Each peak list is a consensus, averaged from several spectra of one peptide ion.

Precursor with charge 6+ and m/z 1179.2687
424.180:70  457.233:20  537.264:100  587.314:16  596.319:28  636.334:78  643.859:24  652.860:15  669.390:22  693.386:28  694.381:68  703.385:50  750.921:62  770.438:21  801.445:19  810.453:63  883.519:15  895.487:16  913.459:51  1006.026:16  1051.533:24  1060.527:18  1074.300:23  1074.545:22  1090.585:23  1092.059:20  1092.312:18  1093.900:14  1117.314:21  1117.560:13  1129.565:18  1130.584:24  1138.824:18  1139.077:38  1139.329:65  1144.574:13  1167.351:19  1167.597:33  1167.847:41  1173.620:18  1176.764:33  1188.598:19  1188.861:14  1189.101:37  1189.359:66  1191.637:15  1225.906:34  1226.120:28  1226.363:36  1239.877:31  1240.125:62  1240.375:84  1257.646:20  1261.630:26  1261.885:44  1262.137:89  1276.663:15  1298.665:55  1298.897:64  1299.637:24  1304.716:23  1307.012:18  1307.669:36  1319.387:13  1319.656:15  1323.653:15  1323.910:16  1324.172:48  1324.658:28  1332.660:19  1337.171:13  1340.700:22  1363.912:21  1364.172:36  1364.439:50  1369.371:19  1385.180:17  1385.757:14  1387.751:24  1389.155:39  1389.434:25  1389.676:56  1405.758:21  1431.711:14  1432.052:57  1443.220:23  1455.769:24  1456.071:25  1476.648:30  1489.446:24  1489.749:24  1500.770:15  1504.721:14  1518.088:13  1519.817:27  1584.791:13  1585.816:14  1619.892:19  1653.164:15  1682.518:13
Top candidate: E[-18.0106]SGPALVKPTQTLTLTC[+57.0215]TFSGFSLSTAGMSVGWIRQPPGKALEWLADIWWDDKKHYNPSLKDR 0.90
Mods: cyclisation to pyroglutamate on E1 and carbamidomethylation on C17; Matched intensity: 32%; Stretches of unproven order: E1-A5, K8-Q11, L15-T16, C17-F22, S23-L24, S25-A27, G28-V31, G32-D51, H55-R63
Peak assignments:
b6 537.264
b7 636.334
b5 424.180
b14-H2O++ 694.381
b16++ 810.453
y36+++ isotope 1432.052
b27++ 1389.676
b14++ 703.385
b12++ 596.319
y11++ 693.386
b13-H2O++ 643.859
y9 isotope 1130.584
b14-H2O 1387.751
b13 1304.716
b11 1090.585
b14 1405.758
y10 1257.646
b16-H2O++ 801.445
b16 1619.892
y9 1129.565
b12-H2O 1173.620
y32+++ 1307.012
b19-NH3++ 1006.026
b12-H2O++ 587.314
b13++ 652.860
b12 1191.637
y12 1500.770
y36+++ 1431.711
y11 1385.757
y41+++ 1584.791
y39+++ 1518.088

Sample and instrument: Precursor fragmentation: HCD.